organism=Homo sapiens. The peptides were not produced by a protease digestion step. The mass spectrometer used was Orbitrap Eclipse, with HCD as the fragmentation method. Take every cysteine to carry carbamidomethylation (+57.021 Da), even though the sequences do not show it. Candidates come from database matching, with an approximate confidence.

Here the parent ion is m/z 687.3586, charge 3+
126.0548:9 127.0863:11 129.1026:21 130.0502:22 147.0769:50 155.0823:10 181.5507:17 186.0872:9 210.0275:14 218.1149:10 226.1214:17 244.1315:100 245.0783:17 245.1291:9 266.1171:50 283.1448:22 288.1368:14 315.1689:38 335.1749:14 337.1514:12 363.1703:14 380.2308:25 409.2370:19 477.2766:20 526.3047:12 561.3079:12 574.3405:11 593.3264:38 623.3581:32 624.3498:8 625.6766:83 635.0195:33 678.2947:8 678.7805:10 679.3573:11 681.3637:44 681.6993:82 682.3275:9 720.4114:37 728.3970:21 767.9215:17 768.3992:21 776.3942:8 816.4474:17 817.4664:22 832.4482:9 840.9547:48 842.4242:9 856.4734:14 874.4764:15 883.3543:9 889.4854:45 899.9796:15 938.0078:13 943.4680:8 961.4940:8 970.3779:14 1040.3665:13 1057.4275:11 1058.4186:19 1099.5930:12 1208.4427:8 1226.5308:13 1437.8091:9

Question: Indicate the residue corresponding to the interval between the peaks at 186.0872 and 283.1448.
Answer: It works out to 97.0576, which fits proline (P) (residue mass 97.0528).

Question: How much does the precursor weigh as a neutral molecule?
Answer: From (m/z − 1.00728) × 3 we get 2059.054 Da.

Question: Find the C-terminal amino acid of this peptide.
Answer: It is glutamine (Q).

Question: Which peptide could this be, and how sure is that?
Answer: QGPPPQGGNKPQGPPPPGKPQ
Reliability: 0.99

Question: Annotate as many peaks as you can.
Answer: 147.0769 = y1 | 244.1315 = y2 | 526.3047 = y5 | 623.3581 = y6 | 720.4114 = y7 | 817.4664 = y8 | 409.2370 = y8++ | 1099.5930 = y11 | 728.3970 = y15++ | 840.9547 = y17++ | 889.4854 = y18++ | 593.3264 = y18+++ | 938.0078 = y19++ | 625.6766 = y19+++ | 186.0872 = b2 | 283.1448 = b3 | 961.4940 = b10 | 130.0502 = y1-NH3 | 226.1214 = y2-H2O | 832.4482 = y17-NH3++ | 266.1171 = b3-NH3 | 363.1703 = b4-NH3 | 899.9796 = b19-H2O++ | 681.3637 = precursor-H2O+++ | 681.6993 = precursor-NH3+++ | 127.0863 = GP-CO internal | 155.0823 = GP internal | 380.2308 = PPGK internal | 574.3405 = PPPPGK internal